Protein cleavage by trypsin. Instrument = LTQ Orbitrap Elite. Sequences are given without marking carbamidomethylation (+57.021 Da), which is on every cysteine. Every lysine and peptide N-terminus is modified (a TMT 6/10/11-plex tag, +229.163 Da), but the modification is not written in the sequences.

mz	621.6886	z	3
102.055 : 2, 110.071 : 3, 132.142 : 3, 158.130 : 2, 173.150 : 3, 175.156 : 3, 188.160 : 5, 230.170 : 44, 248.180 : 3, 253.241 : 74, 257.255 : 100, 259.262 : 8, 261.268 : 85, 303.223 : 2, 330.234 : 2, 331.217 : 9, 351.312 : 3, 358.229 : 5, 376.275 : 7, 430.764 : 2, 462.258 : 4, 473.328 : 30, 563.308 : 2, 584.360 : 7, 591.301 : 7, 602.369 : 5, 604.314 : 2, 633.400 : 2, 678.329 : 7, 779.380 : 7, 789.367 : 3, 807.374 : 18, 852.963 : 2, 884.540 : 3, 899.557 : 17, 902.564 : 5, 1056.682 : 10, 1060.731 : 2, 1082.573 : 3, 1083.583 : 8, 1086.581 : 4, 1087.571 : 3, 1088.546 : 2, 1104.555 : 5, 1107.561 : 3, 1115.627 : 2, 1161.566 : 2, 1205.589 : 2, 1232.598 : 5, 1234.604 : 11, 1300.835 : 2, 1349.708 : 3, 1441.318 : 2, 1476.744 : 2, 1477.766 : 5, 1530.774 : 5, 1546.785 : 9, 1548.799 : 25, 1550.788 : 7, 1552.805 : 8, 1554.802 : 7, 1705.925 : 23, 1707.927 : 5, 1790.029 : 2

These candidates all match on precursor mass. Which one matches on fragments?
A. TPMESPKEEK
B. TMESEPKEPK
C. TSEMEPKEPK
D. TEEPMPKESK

Final answer: B, TMESEPKEPK.

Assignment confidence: 99%
Peaks accounted for: y1 376.28; y2 473.33; y3 602.37; y5 1056.68; b1 331.22; b2 462.26; b3 591.30; b4 678.33; b5 807.37; y3-H2O 584.36; b5-H2O 789.37; a1 303.22; a3 563.31; a5 779.38; immonium E 102.06; whole tag 230.17